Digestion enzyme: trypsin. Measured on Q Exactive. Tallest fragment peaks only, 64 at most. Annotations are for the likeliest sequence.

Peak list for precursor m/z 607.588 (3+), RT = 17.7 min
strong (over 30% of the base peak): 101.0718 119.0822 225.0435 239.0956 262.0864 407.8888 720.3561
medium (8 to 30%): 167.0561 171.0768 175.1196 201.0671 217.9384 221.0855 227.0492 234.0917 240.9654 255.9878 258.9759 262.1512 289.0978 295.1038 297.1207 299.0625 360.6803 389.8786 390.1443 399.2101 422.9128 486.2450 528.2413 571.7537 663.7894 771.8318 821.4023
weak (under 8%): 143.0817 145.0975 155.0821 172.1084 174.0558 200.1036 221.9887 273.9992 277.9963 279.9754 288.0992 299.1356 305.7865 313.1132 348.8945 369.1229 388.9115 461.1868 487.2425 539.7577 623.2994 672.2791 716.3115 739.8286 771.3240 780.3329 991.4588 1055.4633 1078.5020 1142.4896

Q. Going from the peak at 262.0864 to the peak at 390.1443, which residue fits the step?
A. The two peaks differ by 128.0579; this matches glutamine (Q), residue mass 128.0586.

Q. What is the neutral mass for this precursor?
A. (m/z − 1.00728) × 3 = 1819.742 Da.

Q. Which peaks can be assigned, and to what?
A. 175.12: y1 +R; 262.15: y2 +S; 399.21: y3 +H; 486.25: y4 +S; 623.30: y5 +H; 720.36: y6 +P; 360.68: y6++; 821.40: y7 +T; 1055.46: y9 +SM(ox); 528.24: y9++; 1142.49: y10 +S; 571.75: y10++; 716.31: y12++ +AW(diox); 780.33: y13++ +Q; 262.09: b2 +TC(cam); 390.14: b3 +Q; 461.19: b4 +A; 1078.50: y10-CH4SO; 539.76: y10-CH4SO++; 672.28: y11-NH3++; 771.32: y13-H2O++; 771.83: y13-NH3++; 234.09: a2; 101.07: imm Q

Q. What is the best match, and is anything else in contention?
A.
1. TC(cam)QAW(diox)SSM(ox)TPHSHSR [90%]

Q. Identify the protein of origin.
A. Apolipoprotein(a) (LPA, P08519), residues 162 to 176.

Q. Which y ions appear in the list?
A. y1, y2, y3, y4, y5, y6, y7, y9, y10, y12 and y13.